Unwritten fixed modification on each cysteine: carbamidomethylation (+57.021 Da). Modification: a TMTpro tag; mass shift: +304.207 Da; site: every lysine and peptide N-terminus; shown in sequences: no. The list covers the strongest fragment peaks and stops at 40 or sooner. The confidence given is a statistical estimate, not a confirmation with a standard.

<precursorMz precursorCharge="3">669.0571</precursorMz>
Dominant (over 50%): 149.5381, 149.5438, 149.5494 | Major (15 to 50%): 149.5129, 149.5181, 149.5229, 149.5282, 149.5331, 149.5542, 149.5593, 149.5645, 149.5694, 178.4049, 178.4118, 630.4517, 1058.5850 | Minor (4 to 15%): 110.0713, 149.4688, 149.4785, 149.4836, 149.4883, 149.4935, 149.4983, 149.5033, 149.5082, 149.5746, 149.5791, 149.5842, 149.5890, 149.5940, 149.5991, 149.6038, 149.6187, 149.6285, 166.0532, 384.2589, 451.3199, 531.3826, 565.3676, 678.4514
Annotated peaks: 451.32 y1 +K; 531.38 b2 +LL; 630.45 b3 +V; 384.26 b4(2+) +H; 110.07 immonium H
Peptide: LLVHWAECLQK
Conf.: 35%
Alternative assignments: another sequence or form - 65%
Observed mass: 2004.149 Da

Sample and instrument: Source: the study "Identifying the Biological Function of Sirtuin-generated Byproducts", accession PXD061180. The sample comes from Homo sapiens. Experimental condition: strain: HCT116; material: cell lysate; extract: soluble fraction after 48-58 °C heat gradient; multiplexed treatments: water control, O-acetyl-ADP-ribose, ADP-ribose, nicotinamide, NAD, AMP (1 mM each). Digested with trypsin. Fragmentation was carried out by HCD, with Orbitrap Fusion Lumos as the instrument.